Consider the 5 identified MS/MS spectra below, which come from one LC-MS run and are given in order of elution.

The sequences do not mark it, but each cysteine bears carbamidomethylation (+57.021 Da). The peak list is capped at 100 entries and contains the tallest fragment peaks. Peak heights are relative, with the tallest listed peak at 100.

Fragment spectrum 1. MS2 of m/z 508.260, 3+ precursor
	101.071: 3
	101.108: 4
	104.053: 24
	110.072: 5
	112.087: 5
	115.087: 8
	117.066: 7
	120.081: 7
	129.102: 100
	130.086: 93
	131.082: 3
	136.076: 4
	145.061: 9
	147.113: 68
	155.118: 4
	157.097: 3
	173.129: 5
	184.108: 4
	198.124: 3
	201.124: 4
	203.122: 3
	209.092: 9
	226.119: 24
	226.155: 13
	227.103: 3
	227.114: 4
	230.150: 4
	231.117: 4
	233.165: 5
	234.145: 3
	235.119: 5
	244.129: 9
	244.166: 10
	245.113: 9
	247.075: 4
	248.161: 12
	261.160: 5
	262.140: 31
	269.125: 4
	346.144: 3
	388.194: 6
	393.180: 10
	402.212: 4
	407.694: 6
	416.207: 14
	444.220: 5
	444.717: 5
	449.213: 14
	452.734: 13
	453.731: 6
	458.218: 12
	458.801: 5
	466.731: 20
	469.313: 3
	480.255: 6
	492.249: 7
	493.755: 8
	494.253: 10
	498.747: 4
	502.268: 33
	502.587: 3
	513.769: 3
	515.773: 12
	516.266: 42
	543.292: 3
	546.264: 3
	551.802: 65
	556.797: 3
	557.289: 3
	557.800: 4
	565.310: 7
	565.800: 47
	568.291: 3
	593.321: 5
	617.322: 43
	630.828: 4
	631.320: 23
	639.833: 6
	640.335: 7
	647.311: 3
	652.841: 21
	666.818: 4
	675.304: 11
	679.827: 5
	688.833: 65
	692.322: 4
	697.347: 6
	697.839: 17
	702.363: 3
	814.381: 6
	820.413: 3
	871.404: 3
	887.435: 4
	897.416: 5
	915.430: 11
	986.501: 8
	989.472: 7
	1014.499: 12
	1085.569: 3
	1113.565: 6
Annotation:
m/z 147.113: y(1)
m/z 262.140: y(2)
m/z 393.180: y(3)
m/z 492.249: y(4)
m/z 568.291: y(10)^2
m/z 145.061: b(2)
m/z 388.194: b(4)
m/z 546.264: b(6)
m/z 675.304: b(7)
m/z 416.207: b(8)^2
m/z 466.731: b(9)^2
m/z 516.266: b(10)^2
m/z 565.800: b(11)^2
m/z 631.320: b(12)^2
m/z 688.833: b(13)^2
m/z 129.102: y(1)-H2O
m/z 130.086: y(1)-NH3
m/z 244.129: y(2)-H2O
m/z 245.113: y(2)-NH3
m/z 480.255: y(8)-H2O^2
m/z 814.381: b(8)-NH3
m/z 407.694: b(8)-NH3^2
m/z 915.430: b(9)-NH3
m/z 458.218: b(9)-NH3^2
m/z 1014.499: b(10)-NH3
m/z 1113.565: b(11)-NH3
m/z 556.797: b(11)-H2O^2
m/z 557.289: b(11)-NH3^2
m/z 679.827: b(13)-H2O^2
m/z 117.066: a(2)
m/z 647.311: a(7)
m/z 502.587: precursor-NH3^3
m/z 173.129: int TV-CO
m/z 201.124: int TV
m/z 203.122: int VM-CO
m/z 231.117: int VM
m/z 247.075: int MD
m/z 346.144: int VMD
m/z 402.212: int SRGT
m/z 444.220: int RGTE
m/z 101.108: imm. K
m/z 104.053: imm. M
m/z 112.087: imm. R-NH3
Potential peptides:
1. SGSRGTERTVVMDK, probability 99%

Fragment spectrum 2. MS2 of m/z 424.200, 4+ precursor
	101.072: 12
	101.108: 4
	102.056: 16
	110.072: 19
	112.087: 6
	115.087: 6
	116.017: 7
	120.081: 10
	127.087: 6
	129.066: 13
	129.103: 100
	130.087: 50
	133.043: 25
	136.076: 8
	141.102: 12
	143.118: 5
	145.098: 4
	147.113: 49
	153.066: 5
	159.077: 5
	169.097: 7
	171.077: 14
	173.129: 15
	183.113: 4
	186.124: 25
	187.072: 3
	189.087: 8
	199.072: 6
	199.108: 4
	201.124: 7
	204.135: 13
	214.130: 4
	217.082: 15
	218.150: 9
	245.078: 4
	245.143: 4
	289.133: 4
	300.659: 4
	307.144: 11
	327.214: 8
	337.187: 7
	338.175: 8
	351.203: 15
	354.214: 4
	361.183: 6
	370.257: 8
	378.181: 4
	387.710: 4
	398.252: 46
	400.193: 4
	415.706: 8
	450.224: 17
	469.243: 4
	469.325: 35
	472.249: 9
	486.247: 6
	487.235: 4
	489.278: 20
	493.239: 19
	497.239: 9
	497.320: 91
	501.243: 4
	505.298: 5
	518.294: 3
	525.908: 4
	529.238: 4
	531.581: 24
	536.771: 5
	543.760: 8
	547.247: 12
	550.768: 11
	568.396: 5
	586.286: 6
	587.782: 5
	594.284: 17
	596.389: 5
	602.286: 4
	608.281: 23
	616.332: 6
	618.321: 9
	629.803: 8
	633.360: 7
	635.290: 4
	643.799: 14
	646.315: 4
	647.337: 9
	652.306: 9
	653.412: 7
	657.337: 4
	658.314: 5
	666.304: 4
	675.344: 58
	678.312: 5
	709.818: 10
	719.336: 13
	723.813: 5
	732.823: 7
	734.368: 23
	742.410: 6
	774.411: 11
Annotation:
m/z 147.113: y(1)
m/z 307.144: y(2)
m/z 378.181: y(3)
m/z 450.224: y(10)^3
m/z 493.239: y(11)^3
m/z 531.581: y(12)^3
m/z 217.082: b(2)
m/z 594.284: b(9)^2
m/z 129.103: y(1)-H2O
m/z 130.087: y(1)-NH3
m/z 289.133: y(2)-H2O
m/z 602.286: y(9)-NH3^2
m/z 199.072: b(2)-H2O
m/z 189.087: a(2)
m/z 101.072: imm. Q
m/z 101.108: imm. K
m/z 102.056: imm. E
m/z 112.087: imm. R-NH3
m/z 133.043: imm. C(cam)
Potential peptides:
1. TDEQRCRLQEACK, probability 99%

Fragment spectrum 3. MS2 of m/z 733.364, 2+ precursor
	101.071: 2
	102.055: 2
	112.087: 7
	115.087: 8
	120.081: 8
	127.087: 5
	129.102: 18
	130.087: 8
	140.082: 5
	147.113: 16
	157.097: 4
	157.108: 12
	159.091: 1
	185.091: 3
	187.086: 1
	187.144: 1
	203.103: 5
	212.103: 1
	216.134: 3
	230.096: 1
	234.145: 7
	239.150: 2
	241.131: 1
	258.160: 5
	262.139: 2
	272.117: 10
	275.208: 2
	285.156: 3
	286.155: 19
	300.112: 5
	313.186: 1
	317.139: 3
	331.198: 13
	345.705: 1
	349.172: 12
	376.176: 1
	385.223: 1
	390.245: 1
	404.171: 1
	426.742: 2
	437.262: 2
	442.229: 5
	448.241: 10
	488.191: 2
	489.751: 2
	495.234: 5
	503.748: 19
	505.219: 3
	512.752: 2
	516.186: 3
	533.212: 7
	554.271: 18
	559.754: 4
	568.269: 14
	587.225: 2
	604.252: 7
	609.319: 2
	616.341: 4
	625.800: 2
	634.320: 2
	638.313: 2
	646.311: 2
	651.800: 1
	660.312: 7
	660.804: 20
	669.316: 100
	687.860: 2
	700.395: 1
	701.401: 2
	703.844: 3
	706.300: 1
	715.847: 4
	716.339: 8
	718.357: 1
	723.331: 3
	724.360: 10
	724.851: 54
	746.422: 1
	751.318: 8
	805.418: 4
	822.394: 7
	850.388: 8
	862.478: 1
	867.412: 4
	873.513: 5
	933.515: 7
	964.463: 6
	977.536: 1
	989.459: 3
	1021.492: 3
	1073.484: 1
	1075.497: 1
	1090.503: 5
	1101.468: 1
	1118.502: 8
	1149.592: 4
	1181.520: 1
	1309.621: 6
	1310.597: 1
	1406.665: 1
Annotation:
m/z 147.113: y(1)
m/z 234.145: y(2)
m/z 331.198: y(3)
m/z 616.341: y(5)
m/z 862.478: y(7)
m/z 933.515: y(8)
m/z 1149.592: y(10)
m/z 1309.621: y(11)
m/z 317.139: b(2)
m/z 404.171: b(3)
m/z 533.212: b(4)
m/z 604.252: b(5)
m/z 751.318: b(6)
m/z 850.388: b(7)
m/z 503.748: b(8)^2
m/z 568.269: b(9)^2
m/z 660.312: b(11)^2
m/z 129.102: y(1)-H2O
m/z 130.087: y(1)-NH3
m/z 216.134: y(2)-H2O
m/z 313.186: y(3)-H2O
m/z 442.229: y(4)-H2O
m/z 646.311: y(11)-H2O^2
m/z 300.112: b(2)-NH3
m/z 516.186: b(4)-NH3
m/z 587.225: b(5)-NH3
m/z 989.459: b(8)-NH3
m/z 495.234: b(8)-NH3^2
m/z 1118.502: b(9)-NH3
m/z 559.754: b(9)-NH3^2
m/z 651.800: b(11)-NH3^2
m/z 376.176: a(3)
m/z 505.219: a(4)
m/z 822.394: a(7)
m/z 724.360: precursor-H2O^2
m/z 724.851: precursor-NH3^2
m/z 157.097: int PS-CO
m/z 185.091: int PS
m/z 102.055: imm. E
m/z 112.087: imm. R-NH3
m/z 120.081: imm. F
Potential peptides:
1. RCSEAFVREPSK, probability 99%

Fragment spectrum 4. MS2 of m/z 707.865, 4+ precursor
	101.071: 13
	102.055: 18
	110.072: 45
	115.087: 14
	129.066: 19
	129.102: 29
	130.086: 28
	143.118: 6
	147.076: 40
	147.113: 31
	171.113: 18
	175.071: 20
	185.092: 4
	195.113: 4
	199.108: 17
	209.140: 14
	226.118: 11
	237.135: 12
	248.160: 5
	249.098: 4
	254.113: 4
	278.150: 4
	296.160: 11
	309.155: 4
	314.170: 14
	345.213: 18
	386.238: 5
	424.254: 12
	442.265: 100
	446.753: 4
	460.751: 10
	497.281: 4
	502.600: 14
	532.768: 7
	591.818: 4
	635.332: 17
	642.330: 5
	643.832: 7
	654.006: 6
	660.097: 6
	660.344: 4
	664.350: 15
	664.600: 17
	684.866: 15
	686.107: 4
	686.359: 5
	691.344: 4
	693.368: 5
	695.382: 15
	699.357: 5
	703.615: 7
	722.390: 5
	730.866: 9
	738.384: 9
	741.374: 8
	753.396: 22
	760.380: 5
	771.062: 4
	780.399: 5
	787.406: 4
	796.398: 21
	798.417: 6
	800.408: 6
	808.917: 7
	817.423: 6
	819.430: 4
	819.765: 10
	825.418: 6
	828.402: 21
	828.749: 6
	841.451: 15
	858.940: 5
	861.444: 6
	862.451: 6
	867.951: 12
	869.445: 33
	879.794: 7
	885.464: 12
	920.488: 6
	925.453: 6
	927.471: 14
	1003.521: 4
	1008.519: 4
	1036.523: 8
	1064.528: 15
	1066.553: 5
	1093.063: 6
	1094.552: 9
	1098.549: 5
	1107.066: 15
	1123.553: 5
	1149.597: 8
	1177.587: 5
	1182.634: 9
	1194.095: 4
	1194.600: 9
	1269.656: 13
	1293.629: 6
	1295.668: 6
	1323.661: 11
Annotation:
m/z 147.113: y(1)
m/z 248.160: y(2)
m/z 345.213: y(3)
m/z 442.265: y(4)
m/z 1182.634: y(10)
m/z 591.818: y(10)^2
m/z 1269.656: y(11)
m/z 635.332: y(11)^2
m/z 684.866: y(12)^2
m/z 753.396: y(13)^2
m/z 502.600: y(13)^3
m/z 817.423: y(14)^2
m/z 867.951: y(15)^2
m/z 654.006: y(17)^3
m/z 1066.553: y(19)^2
m/z 819.430: y(22)^3
m/z 885.464: y(24)^3
m/z 664.350: y(24)^4
m/z 686.107: y(25)^4
m/z 175.071: b(2)
m/z 869.445: b(9)
m/z 1094.552: b(11)
m/z 1323.661: b(13)
m/z 730.866: b(14)^2
m/z 780.399: b(15)^2
m/z 1194.095: b(22)^2
m/z 796.398: b(22)^3
m/z 828.749: b(23)^3
m/z 129.102: y(1)-H2O
m/z 130.086: y(1)-NH3
m/z 424.254: y(4)-H2O
m/z 808.917: y(14)-NH3^2
m/z 858.940: y(15)-H2O^2
m/z 1093.063: y(20)-H2O^2
m/z 254.113: b(3)-H2O
m/z 1177.587: b(12)-H2O
m/z 147.076: a(2)
m/z 841.451: a(9)
m/z 1295.668: a(13)
m/z 703.615: precursor-NH3^4
m/z 171.113: int PT-CO
m/z 185.092: int SP
m/z 195.113: int PP
m/z 199.108: int PT
m/z 209.140: int HV-CO
m/z 226.118: int PQ
m/z 237.135: int HV
m/z 278.150: int PTP-H2O
m/z 296.160: int PTP
m/z 497.281: int PRATA
m/z 741.374: int PMRQVE
m/z 101.071: imm. Q
m/z 102.055: imm. E
m/z 110.072: imm. H
m/z 664.600: y(24)^4+i
m/z 686.359: y(25)^4+i
m/z 819.765: y(22)^3+i
m/z 1194.600: b(22)^2+i
Potential peptides:
1. SSPTPRATAPQTQHVSPMRQVEPPTK, probability 99%

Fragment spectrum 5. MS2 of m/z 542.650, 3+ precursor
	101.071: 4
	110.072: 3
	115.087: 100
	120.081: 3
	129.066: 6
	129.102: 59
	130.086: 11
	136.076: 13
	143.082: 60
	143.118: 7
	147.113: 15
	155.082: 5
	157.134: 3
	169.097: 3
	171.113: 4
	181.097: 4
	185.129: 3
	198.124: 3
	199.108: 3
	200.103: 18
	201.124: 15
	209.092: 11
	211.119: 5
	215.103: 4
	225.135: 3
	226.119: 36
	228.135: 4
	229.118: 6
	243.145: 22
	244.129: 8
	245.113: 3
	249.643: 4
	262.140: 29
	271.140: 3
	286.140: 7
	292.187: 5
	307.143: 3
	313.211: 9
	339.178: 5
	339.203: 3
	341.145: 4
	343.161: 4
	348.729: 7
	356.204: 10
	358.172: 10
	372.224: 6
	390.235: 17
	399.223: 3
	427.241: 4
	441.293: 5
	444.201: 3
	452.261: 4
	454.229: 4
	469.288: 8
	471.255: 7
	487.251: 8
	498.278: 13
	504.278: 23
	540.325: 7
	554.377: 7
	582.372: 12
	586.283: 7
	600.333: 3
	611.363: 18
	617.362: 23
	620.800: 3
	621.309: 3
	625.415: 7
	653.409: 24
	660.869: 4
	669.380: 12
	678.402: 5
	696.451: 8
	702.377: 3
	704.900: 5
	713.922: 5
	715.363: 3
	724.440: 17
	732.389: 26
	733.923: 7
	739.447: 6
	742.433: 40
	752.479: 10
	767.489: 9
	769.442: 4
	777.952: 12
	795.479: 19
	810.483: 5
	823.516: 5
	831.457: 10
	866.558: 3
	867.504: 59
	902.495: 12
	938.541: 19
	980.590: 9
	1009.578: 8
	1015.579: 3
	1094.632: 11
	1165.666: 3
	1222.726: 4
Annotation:
m/z 147.113: y(1)
m/z 262.140: y(2)
m/z 390.235: y(3)
m/z 504.278: y(4)
m/z 617.362: y(5)
m/z 732.389: y(6)
m/z 831.457: y(7)
m/z 902.495: y(8)
m/z 1015.579: y(9)
m/z 678.402: y(12)^2
m/z 713.922: y(13)^2
m/z 742.433: y(14)^2
m/z 777.952: y(15)^2
m/z 143.082: b(2)
m/z 200.103: b(3)
m/z 271.140: b(4)
m/z 498.278: b(6)
m/z 249.643: b(6)^2
m/z 611.363: b(7)
m/z 724.440: b(8)
m/z 795.479: b(9)
m/z 1009.578: b(11)
m/z 129.102: y(1)-H2O
m/z 130.086: y(1)-NH3
m/z 244.129: y(2)-H2O
m/z 245.113: y(2)-NH3
m/z 372.224: y(3)-H2O
m/z 487.251: y(4)-NH3
m/z 600.333: y(5)-NH3
m/z 715.363: y(6)-NH3
m/z 733.923: y(14)-NH3^2
m/z 769.442: y(15)-NH3^2
m/z 115.087: a(2)
m/z 243.145: a(4)
m/z 696.451: a(8)
m/z 767.489: a(9)
m/z 101.071: int AG-CO
m/z 129.066: int AG
m/z 143.118: int AV-CO
m/z 157.134: int IA-CO
m/z 171.113: int AV
m/z 185.129: int IA
m/z 201.124: int DI-CO
m/z 215.103: int VD
m/z 228.135: int IN
m/z 229.118: int DI
m/z 286.140: int AVD
m/z 343.161: int DIN
m/z 356.204: int GAAR
m/z 358.172: int NKD
m/z 399.223: int IAVD
m/z 471.255: int DINK
Potential peptides:
1. AAGAARIIAVDINKDK, probability 99%

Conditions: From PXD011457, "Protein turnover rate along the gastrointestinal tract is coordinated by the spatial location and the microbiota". This sample is of Mus musculus origin. The sample: fraction: SAX fraction pH 11. The sample was digested using trypsin. Ion dissociation was performed by HCD.